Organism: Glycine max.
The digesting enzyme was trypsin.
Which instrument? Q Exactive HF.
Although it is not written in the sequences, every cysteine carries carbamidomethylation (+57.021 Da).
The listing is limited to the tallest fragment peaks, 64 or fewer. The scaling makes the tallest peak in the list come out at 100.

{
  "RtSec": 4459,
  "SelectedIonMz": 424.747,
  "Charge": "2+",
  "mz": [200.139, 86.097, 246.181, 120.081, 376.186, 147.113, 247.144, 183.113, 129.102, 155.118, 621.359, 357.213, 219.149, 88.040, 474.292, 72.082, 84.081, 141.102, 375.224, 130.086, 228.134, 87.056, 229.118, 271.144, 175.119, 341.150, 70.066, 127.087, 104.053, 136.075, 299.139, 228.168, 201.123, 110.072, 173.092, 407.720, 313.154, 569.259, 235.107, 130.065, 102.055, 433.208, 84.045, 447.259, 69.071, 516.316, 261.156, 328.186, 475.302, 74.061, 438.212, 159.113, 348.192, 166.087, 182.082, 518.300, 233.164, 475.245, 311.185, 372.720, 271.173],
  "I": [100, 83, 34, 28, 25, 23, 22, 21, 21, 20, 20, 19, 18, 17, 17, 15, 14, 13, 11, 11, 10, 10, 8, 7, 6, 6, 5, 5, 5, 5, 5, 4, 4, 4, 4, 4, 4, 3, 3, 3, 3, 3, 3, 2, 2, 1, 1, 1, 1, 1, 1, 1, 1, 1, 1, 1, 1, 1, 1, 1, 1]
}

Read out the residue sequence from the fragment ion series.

Precursor at m/z 424.747 and 2+, hence neutral mass 847.479 Da.

From the C-terminus, the y series, with water plus one proton (19.018) as its origin:
y1 147.113: +128.095 = K
y2 246.181: +99.068 = V
y3 375.224: +129.043 = E
y4 474.292: +99.068 = V
y5 621.359: +147.067 = F
MH+ exceeds the last y ion by 227.13, corresponding to a mass that would fit A + R, or L/I + N, or Q + V

Result: (227.13 Da)FVEVK, incomplete where a mass is shown.

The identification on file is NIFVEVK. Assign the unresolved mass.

- NI: calculated 227.127, observed 227.13
The peptide's calculated mass is 847.480 Da.

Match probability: 98%
Fragment annotation:
  147.113 y1
  246.181 y2
  375.224 y3
  474.292 y4
  621.359 y5
  311.185 y5^2+
  228.134 b2
  129.102 y1-H2O
  130.086 y1-NH3
  228.168 y2-H2O
  357.213 y3-H2O
  87.056 a1
  200.139 a2
  201.123 VE-CO internal
  219.149 FV-CO internal
  229.118 VE internal
  247.144 FV internal
  328.186 VEV internal
  376.186 FVE internal
  72.082 immonium V
  84.045 immonium E-H2O
  84.081 immonium K-NH3
  86.097 immonium L/I
  102.055 immonium E
  120.081 immonium F